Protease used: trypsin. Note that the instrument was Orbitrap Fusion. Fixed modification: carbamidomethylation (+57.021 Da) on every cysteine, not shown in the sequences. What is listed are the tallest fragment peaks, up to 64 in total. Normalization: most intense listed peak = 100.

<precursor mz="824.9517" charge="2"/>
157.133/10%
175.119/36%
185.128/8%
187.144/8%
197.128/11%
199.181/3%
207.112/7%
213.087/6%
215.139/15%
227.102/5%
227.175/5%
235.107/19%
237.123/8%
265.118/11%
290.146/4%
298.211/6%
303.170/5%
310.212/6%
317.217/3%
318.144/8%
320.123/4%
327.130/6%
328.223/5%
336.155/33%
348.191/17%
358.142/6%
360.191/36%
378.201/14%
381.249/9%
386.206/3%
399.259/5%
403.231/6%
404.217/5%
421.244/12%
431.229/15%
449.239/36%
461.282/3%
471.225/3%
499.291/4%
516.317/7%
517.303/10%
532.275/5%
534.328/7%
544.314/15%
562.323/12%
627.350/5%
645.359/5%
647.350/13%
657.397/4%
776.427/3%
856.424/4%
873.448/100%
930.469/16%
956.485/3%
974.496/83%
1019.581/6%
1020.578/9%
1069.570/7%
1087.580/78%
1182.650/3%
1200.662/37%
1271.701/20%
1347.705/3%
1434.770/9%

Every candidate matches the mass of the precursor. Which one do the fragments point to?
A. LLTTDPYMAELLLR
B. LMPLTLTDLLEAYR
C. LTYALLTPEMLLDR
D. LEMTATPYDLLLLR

Answer: C (LTYALLTPEMLLDR). Matching the b and y ions to the spectrum gives 3 for A, 1 for B, 15 for C and 1 for D.

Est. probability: 0.99
What each peak is: int. AL-CO at 157.133, y1 at 175.119, int. AL at 185.128, a2 at 187.144, b2-H2O at 197.128, int. LL-CO at 199.181, int. YA-CO at 207.112, b2 at 215.139, int. PE at 227.102, int. LL at 227.175, int. YA at 235.107, int. TY-CO at 237.123, int. TY at 265.118, y2 at 290.146, int. ALL at 298.211, int. LLT-H2O at 310.212, int. TYA-H2O at 318.144, int. LLT at 328.223, int. TYA at 336.155, int. YAL at 348.191, int. PEM at 358.142, b3-H2O at 360.191, b3 at 378.201, y3-NH3 at 386.206, int. ALLT at 399.259, y3 at 403.231, a4 at 421.244, b4-H2O at 431.229, b4 at 449.239, int. PEML at 471.225, y4-NH3 at 499.291, y4 at 516.317, a5 at 534.328, b5-H2O at 544.314, b5 at 562.323, y11-H2O 2+ at 627.350, y5 at 647.350, b6-H2O at 657.397, y7-NH3 at 856.424, y7 at 873.448, y8-H2O at 956.485, y8 at 974.496, y9-H2O at 1069.570, y9 at 1087.580, y10-H2O at 1182.650, y10 at 1200.662, y11 at 1271.701, y12 at 1434.770